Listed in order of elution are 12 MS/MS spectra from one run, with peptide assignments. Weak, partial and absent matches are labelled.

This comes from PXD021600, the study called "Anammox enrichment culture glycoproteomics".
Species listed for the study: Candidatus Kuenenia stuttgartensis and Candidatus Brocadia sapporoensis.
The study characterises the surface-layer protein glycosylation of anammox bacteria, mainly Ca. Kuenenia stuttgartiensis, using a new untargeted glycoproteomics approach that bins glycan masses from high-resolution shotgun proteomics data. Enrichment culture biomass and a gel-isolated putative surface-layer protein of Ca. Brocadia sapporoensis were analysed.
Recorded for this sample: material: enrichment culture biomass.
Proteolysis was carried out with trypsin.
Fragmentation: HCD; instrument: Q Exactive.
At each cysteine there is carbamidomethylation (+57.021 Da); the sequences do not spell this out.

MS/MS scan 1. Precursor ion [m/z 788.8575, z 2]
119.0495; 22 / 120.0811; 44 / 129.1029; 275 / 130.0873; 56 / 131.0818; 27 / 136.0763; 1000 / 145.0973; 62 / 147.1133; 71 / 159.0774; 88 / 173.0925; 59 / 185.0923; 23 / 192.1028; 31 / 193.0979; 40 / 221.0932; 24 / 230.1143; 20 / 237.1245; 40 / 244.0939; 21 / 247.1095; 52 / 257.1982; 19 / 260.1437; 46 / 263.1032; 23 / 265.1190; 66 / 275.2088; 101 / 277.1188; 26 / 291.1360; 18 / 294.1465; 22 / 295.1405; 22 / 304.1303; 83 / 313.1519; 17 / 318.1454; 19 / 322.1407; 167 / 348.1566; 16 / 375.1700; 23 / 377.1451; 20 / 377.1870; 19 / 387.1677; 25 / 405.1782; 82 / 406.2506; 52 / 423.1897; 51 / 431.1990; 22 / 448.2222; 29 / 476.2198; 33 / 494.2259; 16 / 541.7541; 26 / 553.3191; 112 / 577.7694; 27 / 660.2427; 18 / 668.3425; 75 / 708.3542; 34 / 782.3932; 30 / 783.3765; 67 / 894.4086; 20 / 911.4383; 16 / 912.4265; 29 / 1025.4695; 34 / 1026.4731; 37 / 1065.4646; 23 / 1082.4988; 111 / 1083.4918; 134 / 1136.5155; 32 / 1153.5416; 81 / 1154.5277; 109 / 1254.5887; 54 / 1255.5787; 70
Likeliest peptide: TGYTAGNEN(deam)DFMKK (low); TGYTAGN(deam)ENDFMKK (very low); TGYTAGNENDFMKK selected as M+1 (very low)
Interpreted peaks for the first candidate: [(136.0763, "imm(Y)"), (129.1029, "y1-18"), (322.1407, "b3"), (1083.4918, "y9"), (553.3191, "y4"), (1154.5277, "y10"), (275.2088, "y2"), (159.0774, "b2"), (304.1303, "b3-18"), (405.1782, "b4-18"), (668.3425, "y5"), (147.1133, "y1"), (1255.5787, "y11"), (783.3765, "y6"), (265.1190, "internal YT"), (145.0973, "internal TA-28"), (173.0925, "internal TA"), (130.0873, "y1-17"), (247.1095, "internal YT-18"), (406.2506, "y3"), (423.1897, "b4"), (260.1437, "internal MK"), (120.0811, "imm(F)"), (193.0979, "internal GY-28"), (237.1245, "internal YT-28"), (1026.4731, "y8"), (476.2198, "b5-18"), (1136.5155, "y10-18"), (912.4265, "y7"), (577.7694, "y10^2"), (131.0818, "a2"), (221.0932, "internal GY"), (263.1032, "internal DF"), (1065.4646, "y9-18"), (294.1465, "a3"), (244.0939, "internal NE"), (894.4086, "y7-18"), (230.1143, "internal TAG"), (257.1982, "y2-18"), (494.2259, "b5")]

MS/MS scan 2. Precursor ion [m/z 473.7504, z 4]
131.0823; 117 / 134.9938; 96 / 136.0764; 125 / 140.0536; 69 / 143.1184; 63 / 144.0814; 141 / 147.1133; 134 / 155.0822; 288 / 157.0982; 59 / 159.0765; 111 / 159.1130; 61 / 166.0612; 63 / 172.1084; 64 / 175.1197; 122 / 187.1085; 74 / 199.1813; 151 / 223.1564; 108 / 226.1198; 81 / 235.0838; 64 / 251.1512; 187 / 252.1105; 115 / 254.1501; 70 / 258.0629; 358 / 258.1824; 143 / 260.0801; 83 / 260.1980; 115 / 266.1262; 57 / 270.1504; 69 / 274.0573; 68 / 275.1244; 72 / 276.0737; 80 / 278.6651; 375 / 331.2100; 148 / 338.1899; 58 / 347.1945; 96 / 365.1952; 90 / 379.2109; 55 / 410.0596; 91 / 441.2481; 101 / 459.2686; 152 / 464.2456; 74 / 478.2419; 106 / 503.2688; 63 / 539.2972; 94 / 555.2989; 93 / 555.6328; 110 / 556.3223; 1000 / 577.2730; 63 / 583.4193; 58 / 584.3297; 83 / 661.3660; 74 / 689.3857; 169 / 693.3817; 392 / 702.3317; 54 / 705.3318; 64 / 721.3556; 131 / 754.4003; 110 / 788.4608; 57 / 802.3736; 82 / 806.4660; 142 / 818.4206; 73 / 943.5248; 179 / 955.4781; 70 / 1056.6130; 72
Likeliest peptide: MPGVGEHQIHIHPQAAR(me) (moderate)
Interpreted peaks: [(556.3223, "y5"), (693.3817, "y6"), (278.6651, "y5^2"), (155.0822, "internal PG"), (251.1512, "internal IH"), (943.5248, "y8"), (459.2686, "y4"), (331.2100, "y3"), (806.4660, "y7"), (754.4003, "y13^2"), (555.6328, "y15^3+i"), (223.1564, "internal IH-28"), (441.2481, "y11^3"), (347.1945, "y6^2"), (539.2972, "y5-17"), (555.2989, "y15^3"), (584.3297, "y10-17^2"), (226.1198, "internal PQ"), (661.3660, "y11^2"), (1056.6130, "y9"), (254.1501, "internal PGV"), (270.1504, "y5-17^2"), (172.1084, "y1-17"), (503.2688, "y13^3"), (577.2730, "internal PGVGEH"), (157.0982, "internal GV"), (266.1262, "internal HQ"), (379.2109, "internal HQI")]

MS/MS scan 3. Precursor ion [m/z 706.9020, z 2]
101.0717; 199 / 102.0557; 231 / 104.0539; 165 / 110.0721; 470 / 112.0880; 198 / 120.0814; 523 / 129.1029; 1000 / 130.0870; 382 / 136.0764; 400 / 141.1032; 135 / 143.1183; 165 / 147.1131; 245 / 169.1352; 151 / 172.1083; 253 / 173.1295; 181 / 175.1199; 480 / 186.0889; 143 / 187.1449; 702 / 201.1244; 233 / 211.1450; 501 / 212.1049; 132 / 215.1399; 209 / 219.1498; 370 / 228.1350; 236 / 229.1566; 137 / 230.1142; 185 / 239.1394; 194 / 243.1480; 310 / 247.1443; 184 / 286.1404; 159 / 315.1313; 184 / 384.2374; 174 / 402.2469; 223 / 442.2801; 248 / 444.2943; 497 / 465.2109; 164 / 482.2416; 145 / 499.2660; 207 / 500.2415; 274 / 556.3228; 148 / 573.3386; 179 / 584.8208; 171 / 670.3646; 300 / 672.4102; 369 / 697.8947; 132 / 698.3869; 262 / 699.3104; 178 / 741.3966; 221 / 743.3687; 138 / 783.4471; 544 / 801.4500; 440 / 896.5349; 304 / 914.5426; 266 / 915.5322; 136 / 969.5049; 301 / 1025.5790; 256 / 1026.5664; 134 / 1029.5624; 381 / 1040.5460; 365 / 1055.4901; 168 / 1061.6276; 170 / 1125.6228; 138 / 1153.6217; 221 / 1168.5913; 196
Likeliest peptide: LNRDIEVEAIAR(me) (moderate)
Interpreted peaks: [(783.4471, "y7-18"), (444.2943, "y4"), (801.4500, "y7"), (1029.5624, "y9"), (672.4102, "y6"), (1040.5460, "b9"), (243.1480, "y2-17"), (896.5349, "y8-18"), (969.5049, "b8"), (914.5426, "y8"), (698.3869, "precursor-17^2"), (172.1083, "y1-17"), (228.1350, "b2"), (102.0557, "imm(E)"), (741.3966, "b6"), (1153.6217, "b10"), (499.2660, "b4"), (112.0880, "imm(R-17)"), (573.3386, "y5"), (384.2374, "b3"), (584.8208, "y10-17^2"), (482.2416, "b4-17"), (697.8947, "precursor-18^2")]

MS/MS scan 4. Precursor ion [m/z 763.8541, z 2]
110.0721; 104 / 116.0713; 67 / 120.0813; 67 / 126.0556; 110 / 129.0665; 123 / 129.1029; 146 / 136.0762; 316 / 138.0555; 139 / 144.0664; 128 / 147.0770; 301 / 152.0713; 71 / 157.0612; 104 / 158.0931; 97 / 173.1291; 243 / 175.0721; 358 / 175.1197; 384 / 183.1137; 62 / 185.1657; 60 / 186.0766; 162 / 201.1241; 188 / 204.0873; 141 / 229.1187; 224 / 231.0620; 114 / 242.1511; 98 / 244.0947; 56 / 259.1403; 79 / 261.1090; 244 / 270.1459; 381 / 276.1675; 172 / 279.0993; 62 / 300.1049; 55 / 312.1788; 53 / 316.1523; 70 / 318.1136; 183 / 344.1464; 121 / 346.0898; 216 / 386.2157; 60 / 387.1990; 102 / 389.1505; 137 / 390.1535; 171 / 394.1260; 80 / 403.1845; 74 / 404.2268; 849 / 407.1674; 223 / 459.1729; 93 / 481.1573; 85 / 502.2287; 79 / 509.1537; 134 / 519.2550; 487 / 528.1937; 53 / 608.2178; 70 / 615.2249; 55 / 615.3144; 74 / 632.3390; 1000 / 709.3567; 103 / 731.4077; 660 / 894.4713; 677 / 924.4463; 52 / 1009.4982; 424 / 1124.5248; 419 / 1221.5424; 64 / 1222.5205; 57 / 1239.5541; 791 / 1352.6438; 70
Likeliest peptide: SSIDDDYVLN(deam)QTR (very high)
Interpreted peaks: [(632.3390, "y5"), (404.2268, "y3"), (1239.5541, "y10"), (894.4713, "y7"), (731.4077, "y6"), (519.2550, "y4"), (1009.4982, "y8"), (1124.5248, "y9"), (175.1197, "y1"), (270.1459, "b3-18"), (175.0721, "b2"), (136.0762, "imm(Y)"), (147.0770, "a2"), (173.1291, "internal SI-28"), (229.1187, "internal ID"), (346.0898, "internal DDD"), (201.1241, "internal SI"), (276.1675, "y2"), (509.1537, "internal DDDY"), (344.1464, "internal IDD"), (231.0620, "internal DD"), (157.0612, "b2-18"), (387.1990, "y3-17"), (158.0931, "y1-17"), (459.1729, "internal IDDD"), (394.1260, "internal DDY"), (259.1403, "y2-17"), (502.2287, "y4-17"), (615.3144, "y5-17"), (403.1845, "b4"), (316.1523, "internal SID"), (1352.6438, "y11"), (1221.5424, "y10-18"), (183.1137, "internal SI-18"), (279.0993, "internal DY"), (386.2157, "y3-18"), (1222.5205, "y10-17"), (244.0947, "internal N(deam)Q"), (615.2249, "b6-18")]

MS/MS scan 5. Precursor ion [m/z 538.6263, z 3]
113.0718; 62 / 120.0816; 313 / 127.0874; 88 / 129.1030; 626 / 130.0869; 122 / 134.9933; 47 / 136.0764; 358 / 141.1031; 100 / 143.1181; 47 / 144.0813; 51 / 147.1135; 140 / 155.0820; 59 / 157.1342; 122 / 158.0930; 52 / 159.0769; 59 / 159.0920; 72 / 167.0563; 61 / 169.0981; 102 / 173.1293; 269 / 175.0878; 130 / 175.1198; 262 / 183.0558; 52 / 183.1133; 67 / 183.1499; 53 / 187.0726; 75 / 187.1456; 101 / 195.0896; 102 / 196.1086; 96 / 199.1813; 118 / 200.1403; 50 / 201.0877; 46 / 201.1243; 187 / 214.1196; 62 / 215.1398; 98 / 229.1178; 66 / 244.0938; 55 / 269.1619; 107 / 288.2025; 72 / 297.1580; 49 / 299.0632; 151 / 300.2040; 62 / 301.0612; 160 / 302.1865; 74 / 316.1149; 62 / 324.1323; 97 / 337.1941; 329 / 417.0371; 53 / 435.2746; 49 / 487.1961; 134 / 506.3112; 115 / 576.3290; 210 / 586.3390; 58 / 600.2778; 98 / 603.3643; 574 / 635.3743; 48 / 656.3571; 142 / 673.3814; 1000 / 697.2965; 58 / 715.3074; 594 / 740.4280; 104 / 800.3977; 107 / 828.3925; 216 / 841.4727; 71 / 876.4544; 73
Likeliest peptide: no reliable match

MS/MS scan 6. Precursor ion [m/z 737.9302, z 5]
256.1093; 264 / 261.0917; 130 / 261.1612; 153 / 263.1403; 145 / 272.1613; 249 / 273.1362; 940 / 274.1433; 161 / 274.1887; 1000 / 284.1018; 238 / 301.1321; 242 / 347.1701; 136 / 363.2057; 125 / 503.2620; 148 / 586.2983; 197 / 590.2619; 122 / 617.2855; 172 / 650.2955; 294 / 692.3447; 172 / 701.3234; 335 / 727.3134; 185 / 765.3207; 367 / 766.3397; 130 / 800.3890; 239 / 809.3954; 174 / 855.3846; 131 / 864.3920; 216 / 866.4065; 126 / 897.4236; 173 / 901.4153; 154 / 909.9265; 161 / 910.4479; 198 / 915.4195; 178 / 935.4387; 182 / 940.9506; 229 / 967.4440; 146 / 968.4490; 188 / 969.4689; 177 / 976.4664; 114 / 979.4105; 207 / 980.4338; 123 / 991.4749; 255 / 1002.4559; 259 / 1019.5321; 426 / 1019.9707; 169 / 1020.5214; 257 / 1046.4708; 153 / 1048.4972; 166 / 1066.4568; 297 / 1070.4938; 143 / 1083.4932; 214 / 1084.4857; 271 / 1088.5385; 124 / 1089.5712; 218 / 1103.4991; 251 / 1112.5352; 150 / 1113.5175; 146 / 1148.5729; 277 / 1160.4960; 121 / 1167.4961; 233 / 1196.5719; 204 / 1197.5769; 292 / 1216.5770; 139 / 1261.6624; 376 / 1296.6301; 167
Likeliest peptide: NWSNYTWHGDQAPGHPFSHGLQTSDVDM(ox)NDVR selected as M+1 (high)
Interpreted peaks: [(274.1887, "y2"), (273.1362, "a2"), (765.3207, "y6"), (701.3234, "y6-64"), (1066.4568, "y9"), (650.2955, "y5"), (1002.4559, "y9-64"), (1103.4991, "y10-64"), (301.1321, "b2"), (800.3890, "y7-64"), (284.1018, "b2-17"), (1167.4961, "y10"), (864.3920, "y7"), (979.4105, "y8"), (586.2983, "y5-64"), (935.4387, "y17-64^2"), (915.4195, "y8-64"), (503.2620, "y4"), (967.4440, "y17^2")]

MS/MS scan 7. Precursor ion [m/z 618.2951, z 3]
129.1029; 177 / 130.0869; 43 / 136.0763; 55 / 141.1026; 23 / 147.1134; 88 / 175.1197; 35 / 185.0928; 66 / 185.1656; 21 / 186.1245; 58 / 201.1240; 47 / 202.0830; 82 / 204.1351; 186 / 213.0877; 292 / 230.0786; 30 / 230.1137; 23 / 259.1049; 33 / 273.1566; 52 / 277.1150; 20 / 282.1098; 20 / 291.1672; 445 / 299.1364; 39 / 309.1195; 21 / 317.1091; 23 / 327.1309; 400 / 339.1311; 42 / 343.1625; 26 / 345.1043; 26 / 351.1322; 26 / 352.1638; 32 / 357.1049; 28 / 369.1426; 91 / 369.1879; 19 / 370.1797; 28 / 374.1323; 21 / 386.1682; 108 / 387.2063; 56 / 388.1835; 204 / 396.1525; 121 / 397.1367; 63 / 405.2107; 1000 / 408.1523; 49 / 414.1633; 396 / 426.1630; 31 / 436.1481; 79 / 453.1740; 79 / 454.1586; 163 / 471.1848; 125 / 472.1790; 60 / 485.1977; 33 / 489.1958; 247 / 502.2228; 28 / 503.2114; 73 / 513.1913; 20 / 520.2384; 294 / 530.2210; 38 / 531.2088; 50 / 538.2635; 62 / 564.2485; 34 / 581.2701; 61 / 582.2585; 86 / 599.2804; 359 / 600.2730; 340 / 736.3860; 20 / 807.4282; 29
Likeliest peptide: none found

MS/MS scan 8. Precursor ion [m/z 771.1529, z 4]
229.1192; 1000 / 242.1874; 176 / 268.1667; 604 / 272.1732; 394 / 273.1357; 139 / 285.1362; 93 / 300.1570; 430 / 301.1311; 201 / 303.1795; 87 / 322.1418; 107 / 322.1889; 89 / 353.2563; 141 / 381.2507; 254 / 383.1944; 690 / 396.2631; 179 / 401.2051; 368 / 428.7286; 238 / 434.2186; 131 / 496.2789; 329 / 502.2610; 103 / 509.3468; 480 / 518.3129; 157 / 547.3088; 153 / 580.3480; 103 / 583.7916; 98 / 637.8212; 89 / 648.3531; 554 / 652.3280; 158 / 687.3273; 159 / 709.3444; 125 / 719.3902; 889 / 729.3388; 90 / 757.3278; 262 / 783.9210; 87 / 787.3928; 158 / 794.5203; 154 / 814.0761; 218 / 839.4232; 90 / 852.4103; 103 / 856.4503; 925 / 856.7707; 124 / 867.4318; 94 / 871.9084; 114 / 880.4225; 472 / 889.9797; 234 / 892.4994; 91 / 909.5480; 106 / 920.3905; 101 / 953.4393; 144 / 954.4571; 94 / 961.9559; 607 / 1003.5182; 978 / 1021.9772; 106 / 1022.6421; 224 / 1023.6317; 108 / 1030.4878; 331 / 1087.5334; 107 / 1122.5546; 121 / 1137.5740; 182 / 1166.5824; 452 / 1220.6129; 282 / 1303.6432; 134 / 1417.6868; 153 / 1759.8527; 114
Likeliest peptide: DIATIKPVAIHYGEGVNHYFHATLMNR(me) (high)
Interpreted peaks: [(229.1192, "b2"), (1003.5182, "y8"), (856.4503, "y7"), (719.3902, "y6"), (383.1944, "b4-18"), (961.9559, "y16^2"), (268.1667, "internal PVA"), (648.3531, "y5"), (880.4225, "y15^2"), (1166.5824, "y9"), (300.1570, "b3"), (401.2051, "b4"), (1030.4878, "y17^2"), (496.2789, "b5-18"), (1220.6129, "y21^2"), (381.2507, "internal PVAI"), (428.7286, "y7^2"), (889.9797, "b17^2"), (814.0761, "y21^3"), (301.1311, "internal HY"), (396.2631, "internal KPVA"), (242.1874, "internal IK"), (687.3273, "y17^3"), (652.3280, "y10^2"), (787.3928, "y13^2"), (518.3129, "internal PVAIH"), (547.3088, "y4"), (1417.6868, "y11"), (953.4393, "y16-17^2"), (273.1357, "internal HY-28"), (1303.6432, "y10"), (434.2186, "y3"), (709.3444, "y11^2"), (856.7707, "y22^3"), (1122.5546, "y19^2"), (1759.8527, "y15"), (871.9084, "y15-17^2"), (909.5480, "b9"), (1021.9772, "y17-17^2"), (580.3480, "b11^2"), (502.2610, "y8^2"), (583.7916, "y9^2"), (285.1362, "internal FH"), (839.4232, "y7-17"), (322.1889, "internal AIH"), (303.1795, "y2")]

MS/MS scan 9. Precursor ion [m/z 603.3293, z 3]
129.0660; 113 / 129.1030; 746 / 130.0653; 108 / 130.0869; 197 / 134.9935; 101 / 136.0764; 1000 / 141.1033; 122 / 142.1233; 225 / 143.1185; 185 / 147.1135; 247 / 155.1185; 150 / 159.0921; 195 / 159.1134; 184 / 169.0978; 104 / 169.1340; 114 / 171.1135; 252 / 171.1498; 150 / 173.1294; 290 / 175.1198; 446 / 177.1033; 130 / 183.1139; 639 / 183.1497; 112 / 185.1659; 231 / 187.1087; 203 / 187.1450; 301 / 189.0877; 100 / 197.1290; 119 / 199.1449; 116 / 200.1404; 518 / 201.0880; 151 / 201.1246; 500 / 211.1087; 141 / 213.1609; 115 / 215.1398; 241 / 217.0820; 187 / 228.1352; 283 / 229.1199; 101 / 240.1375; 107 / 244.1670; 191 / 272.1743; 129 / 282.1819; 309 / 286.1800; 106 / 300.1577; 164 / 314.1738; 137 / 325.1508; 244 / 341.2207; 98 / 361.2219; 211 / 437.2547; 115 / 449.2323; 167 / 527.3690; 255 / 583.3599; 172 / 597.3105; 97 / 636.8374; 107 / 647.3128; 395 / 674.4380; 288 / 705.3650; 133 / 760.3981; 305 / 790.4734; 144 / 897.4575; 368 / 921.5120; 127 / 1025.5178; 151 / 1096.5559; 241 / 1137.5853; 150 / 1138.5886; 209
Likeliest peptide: ISVVAEIAQHLGND(me)TAR (low); ISVVAEIAQHLGNDTAR(me) (very low)
Positional isomers that this scan does not fully resolve.
Interpreted peaks for the first candidate: [(183.1139, "b2-18"), (201.1246, "b2"), (175.1198, "y1"), (647.3128, "y6"), (897.4575, "y8"), (282.1819, "b3-18"), (760.3981, "y7"), (173.1294, "a2"), (1096.5559, "y10"), (449.2323, "y8^2"), (300.1577, "internal VAE"), (1025.5178, "y9"), (314.1738, "internal AEI"), (705.3650, "y13^2"), (286.1800, "internal SVV")]

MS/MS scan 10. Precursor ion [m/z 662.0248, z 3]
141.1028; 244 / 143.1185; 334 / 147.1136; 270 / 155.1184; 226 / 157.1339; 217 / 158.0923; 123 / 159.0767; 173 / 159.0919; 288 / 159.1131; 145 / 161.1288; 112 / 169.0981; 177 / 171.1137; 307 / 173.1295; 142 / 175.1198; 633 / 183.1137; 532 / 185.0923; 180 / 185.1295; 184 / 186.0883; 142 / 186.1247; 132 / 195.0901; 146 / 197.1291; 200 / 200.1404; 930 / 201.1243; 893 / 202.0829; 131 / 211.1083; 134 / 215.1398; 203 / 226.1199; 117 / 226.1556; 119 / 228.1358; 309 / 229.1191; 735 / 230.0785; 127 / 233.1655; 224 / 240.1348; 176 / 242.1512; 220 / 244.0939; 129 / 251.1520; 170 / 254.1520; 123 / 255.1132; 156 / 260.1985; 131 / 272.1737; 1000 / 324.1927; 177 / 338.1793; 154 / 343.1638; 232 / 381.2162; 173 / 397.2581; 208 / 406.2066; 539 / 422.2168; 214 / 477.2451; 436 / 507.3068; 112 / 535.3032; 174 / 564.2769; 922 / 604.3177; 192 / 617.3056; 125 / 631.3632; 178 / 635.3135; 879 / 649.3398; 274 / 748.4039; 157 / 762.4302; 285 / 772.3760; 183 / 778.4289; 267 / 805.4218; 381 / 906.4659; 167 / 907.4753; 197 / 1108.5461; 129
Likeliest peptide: NLLGHNILNSEFSFHLK selected as M+1 (very high)
Interpreted peaks: [(200.1404, "a2"), (228.1358, "b2"), (762.4302, "b7"), (649.3398, "b6"), (147.1136, "y1"), (778.4289, "y6"), (422.2168, "internal LGHN"), (397.2581, "y3"), (907.4753, "y7"), (631.3632, "y5"), (324.1927, "b3-17"), (535.3032, "b5"), (381.2162, "b4-17"), (211.1083, "b2-17"), (260.1985, "y2"), (1108.5461, "y9"), (507.3068, "a5")]

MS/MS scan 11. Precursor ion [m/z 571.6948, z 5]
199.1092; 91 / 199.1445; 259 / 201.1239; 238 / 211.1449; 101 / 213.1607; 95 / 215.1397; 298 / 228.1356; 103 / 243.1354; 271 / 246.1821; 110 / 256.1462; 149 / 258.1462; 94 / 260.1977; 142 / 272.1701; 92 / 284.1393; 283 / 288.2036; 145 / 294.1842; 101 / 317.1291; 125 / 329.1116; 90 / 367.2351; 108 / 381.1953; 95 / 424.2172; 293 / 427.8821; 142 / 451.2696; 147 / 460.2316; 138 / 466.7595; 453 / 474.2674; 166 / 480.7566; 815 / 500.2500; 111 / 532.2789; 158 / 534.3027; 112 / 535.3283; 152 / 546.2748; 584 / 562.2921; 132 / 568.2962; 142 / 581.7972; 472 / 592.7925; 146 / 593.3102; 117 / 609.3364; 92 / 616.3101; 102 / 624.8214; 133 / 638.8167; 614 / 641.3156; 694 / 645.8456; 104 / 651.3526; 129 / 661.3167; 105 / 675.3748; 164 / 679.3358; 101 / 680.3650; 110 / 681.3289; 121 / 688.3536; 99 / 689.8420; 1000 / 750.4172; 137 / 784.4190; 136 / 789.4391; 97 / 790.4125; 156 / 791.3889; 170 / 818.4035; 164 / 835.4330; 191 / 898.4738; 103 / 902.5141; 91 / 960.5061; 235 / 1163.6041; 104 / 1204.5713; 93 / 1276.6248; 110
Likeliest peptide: GRPNHIDGLMANVVPPWYPEMFRR selected as M+2 (very high)
Interpreted peaks: [(689.8420, "y10^2"), (480.7566, "b9^2"), (641.3156, "y9^2"), (638.8167, "b12^2"), (546.2748, "b10^2"), (581.7972, "b11^2"), (424.2172, "b8^2"), (284.1393, "internal PW"), (199.1445, "internal VV"), (960.5061, "b9"), (835.4330, "y6"), (675.3748, "b6"), (818.4035, "y6-17"), (790.4125, "b7"), (256.1462, "internal PW-28"), (592.7925, "y8^2"), (427.8821, "y9^3"), (460.2316, "y10^3"), (562.2921, "b5"), (317.1291, "internal MAN"), (681.3289, "y10-17^2"), (1276.6248, "b12"), (661.3167, "internal PEMFR"), (679.3358, "b13-18^2"), (294.1842, "internal VPP"), (688.3536, "b13^2"), (381.1953, "internal PPW"), (609.3364, "y4")]

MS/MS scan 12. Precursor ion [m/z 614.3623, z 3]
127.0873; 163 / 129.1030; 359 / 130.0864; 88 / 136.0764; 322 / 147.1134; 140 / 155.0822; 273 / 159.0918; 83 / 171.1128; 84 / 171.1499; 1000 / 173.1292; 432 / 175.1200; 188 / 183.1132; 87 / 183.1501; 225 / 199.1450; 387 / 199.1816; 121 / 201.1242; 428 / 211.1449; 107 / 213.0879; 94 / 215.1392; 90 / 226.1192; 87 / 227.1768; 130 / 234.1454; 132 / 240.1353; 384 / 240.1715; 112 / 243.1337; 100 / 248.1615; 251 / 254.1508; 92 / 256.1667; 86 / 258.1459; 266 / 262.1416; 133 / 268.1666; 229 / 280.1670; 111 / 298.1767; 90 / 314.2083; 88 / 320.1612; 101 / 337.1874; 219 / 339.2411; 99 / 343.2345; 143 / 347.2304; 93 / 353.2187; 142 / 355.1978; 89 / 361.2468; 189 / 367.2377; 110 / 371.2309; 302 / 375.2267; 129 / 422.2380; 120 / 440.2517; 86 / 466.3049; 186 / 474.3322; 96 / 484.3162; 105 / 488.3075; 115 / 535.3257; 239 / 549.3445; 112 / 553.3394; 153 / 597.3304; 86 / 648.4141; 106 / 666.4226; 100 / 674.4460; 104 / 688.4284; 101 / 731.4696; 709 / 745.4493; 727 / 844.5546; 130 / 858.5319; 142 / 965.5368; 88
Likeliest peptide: VVGPLSIETSIGSLLLS(fo)K (high)
Interpreted peaks: [(171.1499, "a2"), (745.4493, "y7"), (199.1450, "b2"), (240.1353, "internal SIG-18"), (129.1030, "y1-18"), (371.2309, "internal IGSL"), (258.1459, "internal SIG"), (535.3257, "b6-18"), (268.1666, "internal GPL"), (466.3049, "b5"), (553.3394, "b6"), (353.2187, "b4"), (858.5319, "y8"), (147.1134, "y1"), (262.1416, "y2"), (375.2267, "y3"), (488.3075, "y4"), (280.1670, "internal PLS-18"), (367.2377, "internal VGPL"), (648.4141, "b7-18"), (688.4284, "y6"), (666.4226, "b7"), (254.1508, "internal VGP"), (298.1767, "internal PLS"), (355.1978, "internal GPLS"), (130.0864, "y1-17"), (965.5368, "b10-18"), (314.2083, "internal LSI"), (256.1667, "b3")]